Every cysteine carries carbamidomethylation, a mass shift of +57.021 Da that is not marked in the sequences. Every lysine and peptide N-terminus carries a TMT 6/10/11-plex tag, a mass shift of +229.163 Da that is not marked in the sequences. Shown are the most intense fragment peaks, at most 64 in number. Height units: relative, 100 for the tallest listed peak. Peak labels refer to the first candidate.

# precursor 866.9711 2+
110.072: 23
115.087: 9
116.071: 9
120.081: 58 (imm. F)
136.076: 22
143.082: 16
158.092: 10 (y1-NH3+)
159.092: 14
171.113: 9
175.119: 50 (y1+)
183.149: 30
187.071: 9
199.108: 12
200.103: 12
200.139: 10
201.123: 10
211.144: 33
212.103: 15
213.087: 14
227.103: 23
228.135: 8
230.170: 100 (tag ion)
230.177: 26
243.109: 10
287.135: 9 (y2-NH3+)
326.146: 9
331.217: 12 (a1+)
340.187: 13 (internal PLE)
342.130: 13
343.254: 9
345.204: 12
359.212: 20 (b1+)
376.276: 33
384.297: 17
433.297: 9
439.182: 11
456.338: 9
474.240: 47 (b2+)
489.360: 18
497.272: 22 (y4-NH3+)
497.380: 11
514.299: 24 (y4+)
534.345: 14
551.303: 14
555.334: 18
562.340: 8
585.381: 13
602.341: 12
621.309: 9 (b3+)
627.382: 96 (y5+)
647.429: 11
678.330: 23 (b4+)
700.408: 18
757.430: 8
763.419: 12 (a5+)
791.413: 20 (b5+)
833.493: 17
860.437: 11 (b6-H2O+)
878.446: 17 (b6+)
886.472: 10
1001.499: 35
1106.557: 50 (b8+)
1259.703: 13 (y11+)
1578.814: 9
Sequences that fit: {"EDFGLSIDIPLER": "near certain, 99%"}
Elemental formula: C75[13C]4H126N17[15N]O25
Error: +1.8 ppm
Bond coverage: 9 of 12
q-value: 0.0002
Source protein: RNA N(6)-adenosine-methyltransferase METTL16 (METTL16, Q86W50)
Organism: Homo sapiens
Observed mass: 1731.928 Da

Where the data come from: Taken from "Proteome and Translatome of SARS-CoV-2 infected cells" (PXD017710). Species sampled: Homo sapiens. Conditions of this sample: run type: fraction series; material: cells; fraction: 3. Digestion protease: trypsin. Mass spectrometer: Q Exactive HF. Fragmentation method: HCD.